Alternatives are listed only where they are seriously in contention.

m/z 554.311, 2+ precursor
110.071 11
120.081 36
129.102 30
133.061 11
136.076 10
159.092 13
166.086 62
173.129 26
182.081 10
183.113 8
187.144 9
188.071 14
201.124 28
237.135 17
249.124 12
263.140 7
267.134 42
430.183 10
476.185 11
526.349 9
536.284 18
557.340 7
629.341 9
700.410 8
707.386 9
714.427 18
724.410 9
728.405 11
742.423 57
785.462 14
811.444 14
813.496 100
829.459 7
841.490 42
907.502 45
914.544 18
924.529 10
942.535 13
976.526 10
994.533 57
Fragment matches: {"y1": 166.086, "y2": 267.134, "y6": 707.386, "y8": 907.502, "y9": 994.533, "b2": 201.124, "b5": 557.340, "b7": 742.423, "b8": 841.490, "b9": 942.535, "y2-H2O": 249.124, "y9-H2O": 976.526, "b2-H2O": 183.113, "b7-H2O": 724.410, "b9-H2O": 924.529, "a2": 173.129, "a7": 714.427, "a8": 813.496, "a9": 914.544, "immonium F": 120.081}
Possible sequences: {"ISSIRGQVTF": "99%"}
Molecular formula: C49H82N14O15
Theoretical neutral mass: 1106.6084 Da
Backbone bonds with an ion: 7 of 9
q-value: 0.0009
Observed mass: 1106.607 Da
Termini: one end was not made by the enzyme

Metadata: organism=Caenorhabditis elegans. Conditions of this sample: strain: syp-4::ha(ie29); gfp::cosa-1(meIs8); genotype: HA-tagged SYP-4, GFP-tagged COSA-1; material: meiotic nuclei from germline; time: young adult (48 hours after L1); medium: peptone-enriched nematode growth medium with E. coli OP50; treatment: bait: anti-HA antibody (SYP-4::HA); extract: anti-HA immunoprecipitation, in-gel digestion. Peptides were produced with chymotrypsin as the protease.